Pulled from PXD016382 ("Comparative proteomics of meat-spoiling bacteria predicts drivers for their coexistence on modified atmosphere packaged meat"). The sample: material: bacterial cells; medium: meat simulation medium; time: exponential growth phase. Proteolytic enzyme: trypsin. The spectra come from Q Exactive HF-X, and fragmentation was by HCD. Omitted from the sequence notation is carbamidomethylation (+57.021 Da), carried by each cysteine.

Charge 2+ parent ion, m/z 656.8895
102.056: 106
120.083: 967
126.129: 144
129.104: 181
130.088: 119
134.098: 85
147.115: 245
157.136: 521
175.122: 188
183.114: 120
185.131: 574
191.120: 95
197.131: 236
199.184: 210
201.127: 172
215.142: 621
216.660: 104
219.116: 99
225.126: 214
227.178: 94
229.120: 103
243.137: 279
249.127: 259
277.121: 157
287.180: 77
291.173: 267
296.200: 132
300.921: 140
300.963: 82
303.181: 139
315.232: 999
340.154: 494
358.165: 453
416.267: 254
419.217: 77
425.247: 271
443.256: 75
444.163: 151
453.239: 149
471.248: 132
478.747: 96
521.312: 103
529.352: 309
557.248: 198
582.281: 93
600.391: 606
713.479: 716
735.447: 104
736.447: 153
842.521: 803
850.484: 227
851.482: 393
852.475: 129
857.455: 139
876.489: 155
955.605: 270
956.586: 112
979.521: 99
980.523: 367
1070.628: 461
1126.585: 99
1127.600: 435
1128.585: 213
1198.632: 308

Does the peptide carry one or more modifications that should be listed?
No, none to report.

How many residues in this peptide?
The peptide is 11 residues long.

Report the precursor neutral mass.
Taking the proton mass 1.00728 off the m/z and then multiplying by 2 gives 1311.764 Da.

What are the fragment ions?
y1 (175.122) | y2 (303.181) | y3 (416.267) | y4 (529.352) | y5 (600.391) | y6 (713.479) | y7 (842.521) | y8 (955.605) | y9 (1070.628) | b2 (243.137) | b3 (358.165) | b4 (471.248) | b2-H2O (225.126) | b3-H2O (340.154) | b4-H2O (453.239) | b5-H2O (582.281) | a1 (102.056) | a2 (215.142) | a4 (443.256)

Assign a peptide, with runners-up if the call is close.
ELDIELALLQR (confident)

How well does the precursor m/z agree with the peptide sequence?
By calculation the m/z is 656.8772, which means an error of +18.7 ppm.

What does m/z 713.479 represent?
What appears at m/z 713.479 is y6, namely the last 6 residues (LALLQR), charge 1+.

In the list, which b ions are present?
b2, b3 and b4.